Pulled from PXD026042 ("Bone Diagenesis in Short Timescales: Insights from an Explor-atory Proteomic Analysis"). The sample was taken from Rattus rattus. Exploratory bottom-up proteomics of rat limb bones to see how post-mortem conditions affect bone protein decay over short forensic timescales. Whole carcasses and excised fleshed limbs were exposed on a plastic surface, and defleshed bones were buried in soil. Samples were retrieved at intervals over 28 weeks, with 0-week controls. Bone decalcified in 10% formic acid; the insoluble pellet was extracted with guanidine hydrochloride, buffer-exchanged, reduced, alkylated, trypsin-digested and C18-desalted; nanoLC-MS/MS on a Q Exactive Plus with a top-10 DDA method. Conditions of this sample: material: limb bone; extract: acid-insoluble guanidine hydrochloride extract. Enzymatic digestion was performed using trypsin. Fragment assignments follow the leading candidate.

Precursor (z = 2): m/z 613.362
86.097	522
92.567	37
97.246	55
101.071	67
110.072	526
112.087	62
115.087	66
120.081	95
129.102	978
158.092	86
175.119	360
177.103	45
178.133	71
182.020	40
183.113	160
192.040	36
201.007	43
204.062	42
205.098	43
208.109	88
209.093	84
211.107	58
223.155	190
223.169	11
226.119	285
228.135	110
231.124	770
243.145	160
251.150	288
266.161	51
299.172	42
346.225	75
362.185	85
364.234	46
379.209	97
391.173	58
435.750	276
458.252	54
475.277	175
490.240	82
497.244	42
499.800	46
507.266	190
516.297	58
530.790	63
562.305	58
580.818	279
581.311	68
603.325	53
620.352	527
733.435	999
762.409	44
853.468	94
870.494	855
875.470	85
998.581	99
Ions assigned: [(86.097, "imm L/I"), (101.071, "imm Q"), (110.072, "imm H"), (112.087, "imm R-NH3"), (120.081, "imm F"), (158.092, "y1-NH3"), (175.119, "y1"), (177.103, "int. GF-CO"), (205.098, "int. GF"), (211.107, "b2-NH3"), (223.155, "int. HL-CO"), (228.135, "b2"), (243.145, "int. NK"), (251.150, "int. HL"), (266.161, "int. KH"), (299.172, "int. LQG"), (362.185, "y3-NH3"), (364.234, "int. HLL"), (379.209, "y3"), (435.750, "y7 2+"), (475.277, "b4-H2O"), (490.240, "y4-NH3"), (499.800, "y8 2+"), (507.266, "y4"), (603.325, "y5-NH3"), (620.352, "y5"), (733.435, "y6"), (853.468, "y7-NH3"), (870.494, "y7"), (998.581, "y8")]
Peptide call: LNKHLLQGFR
Assignment confidence: 99%
Mods: none
Intensity explained: 63%
From protein: Alpha-2-HS-glycoprotein (Ahsg, P24090)
Position in protein: 48-57
Termini: one end was not made by the enzyme
Stretches of unproven order: L1-N2, G8-F9